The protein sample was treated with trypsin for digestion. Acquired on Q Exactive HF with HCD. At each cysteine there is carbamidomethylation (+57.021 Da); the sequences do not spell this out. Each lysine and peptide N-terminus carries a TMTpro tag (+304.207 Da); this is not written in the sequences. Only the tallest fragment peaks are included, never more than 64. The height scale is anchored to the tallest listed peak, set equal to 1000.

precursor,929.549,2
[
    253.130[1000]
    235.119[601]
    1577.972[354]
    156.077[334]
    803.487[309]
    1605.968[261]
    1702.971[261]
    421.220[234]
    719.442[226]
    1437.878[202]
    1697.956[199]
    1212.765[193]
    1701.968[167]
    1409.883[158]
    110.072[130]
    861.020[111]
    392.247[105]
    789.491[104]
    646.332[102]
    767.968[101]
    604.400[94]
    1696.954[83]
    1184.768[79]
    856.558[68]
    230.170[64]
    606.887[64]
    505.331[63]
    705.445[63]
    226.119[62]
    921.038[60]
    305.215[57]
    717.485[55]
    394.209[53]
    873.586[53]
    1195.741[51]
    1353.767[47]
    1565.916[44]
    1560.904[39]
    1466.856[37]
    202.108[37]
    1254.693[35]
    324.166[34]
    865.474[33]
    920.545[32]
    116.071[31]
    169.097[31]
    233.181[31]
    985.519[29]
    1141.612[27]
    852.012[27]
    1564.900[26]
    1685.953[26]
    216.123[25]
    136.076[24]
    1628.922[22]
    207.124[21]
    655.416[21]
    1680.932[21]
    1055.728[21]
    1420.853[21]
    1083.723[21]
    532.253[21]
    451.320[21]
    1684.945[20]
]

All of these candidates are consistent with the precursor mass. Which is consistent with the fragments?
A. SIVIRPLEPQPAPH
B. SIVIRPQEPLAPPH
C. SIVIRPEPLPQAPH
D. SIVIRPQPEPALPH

A. Matched ions (b and y): 25 for A, 18 for B, 18 for C and 16 for D.

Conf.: 99%
Fragment assignments: 110.072 imm. H | 156.077 y1 | 169.097 internal PA | 226.119 internal PQ | 235.119 y2-H2O | 253.130 y2 | 305.215 whole tag | 324.166 y3 | 392.247 b1 | 394.209 internal PQPA | 421.220 y4 | 505.331 b2 | 532.253 y5-NH3 | 604.400 b3 | 606.887 b8^2 | 646.332 y6 | 655.416 b9^2 | 717.485 b4 | 719.442 b10^2 | 767.968 b11^2 | 803.487 b12^2 | 852.012 b13^2 | 856.558 b5-NH3 | 873.586 b5 | 920.545 prec-H2O^2 | 921.038 prec-NH3^2 | 985.519 y9 | 1055.728 a7 | 1083.723 b7 | 1141.612 y10 | 1184.768 a8 | 1195.741 b8-NH3 | 1212.765 b8 | 1254.693 y11 | 1353.767 y12 | 1409.883 a10 | 1420.853 b10-NH3 | 1437.878 b10 | 1466.856 y13 | 1577.972 a12 | 1605.968 b12